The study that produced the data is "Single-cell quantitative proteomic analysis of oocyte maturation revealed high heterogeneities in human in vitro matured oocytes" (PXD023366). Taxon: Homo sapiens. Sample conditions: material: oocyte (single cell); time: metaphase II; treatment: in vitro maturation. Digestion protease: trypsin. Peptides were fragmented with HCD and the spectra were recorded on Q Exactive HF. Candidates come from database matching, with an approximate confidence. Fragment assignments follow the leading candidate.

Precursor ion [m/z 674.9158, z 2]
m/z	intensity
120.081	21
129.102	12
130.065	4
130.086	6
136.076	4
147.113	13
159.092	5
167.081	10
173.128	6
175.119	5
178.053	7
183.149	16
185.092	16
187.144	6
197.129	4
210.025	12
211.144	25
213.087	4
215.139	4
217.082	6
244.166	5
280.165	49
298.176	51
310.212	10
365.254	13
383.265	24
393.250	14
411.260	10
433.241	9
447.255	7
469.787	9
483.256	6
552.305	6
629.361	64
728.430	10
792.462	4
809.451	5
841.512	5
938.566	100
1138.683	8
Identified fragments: 129.102 -> y1-H2O, 130.086 -> y1-NH3, 147.113 -> y1, 167.081 -> internal PS-H2O, 183.149 -> a2, 185.092 -> internal PS, 197.129 -> internal VP, 211.144 -> b2, 280.165 -> b3-H2O, 298.176 -> b3, 310.212 -> internal PLV, 383.265 -> a4, 393.250 -> b4-H2O, 411.260 -> b4, 433.241 -> y4, 469.787 -> y9^2, 483.256 -> internal PVSAQ, 629.361 -> y6, 728.430 -> y7, 841.512 -> y8, 938.566 -> y9, 1138.683 -> y11
Top candidate: LPSIPLVPVSAQK (firm)
PTMs: none; Elemental formula: C63H109N15O17; Monoisotopic mass: 1347.8126 Da; Mass error: +3.3 ppm; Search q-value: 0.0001; From protein: Mitochondrial import receptor subunit TOM34 (TOMM34, Q15785); Protein's organism: Homo sapiens; Order taken from the database: L1-P2, P8-V9, S10-Q12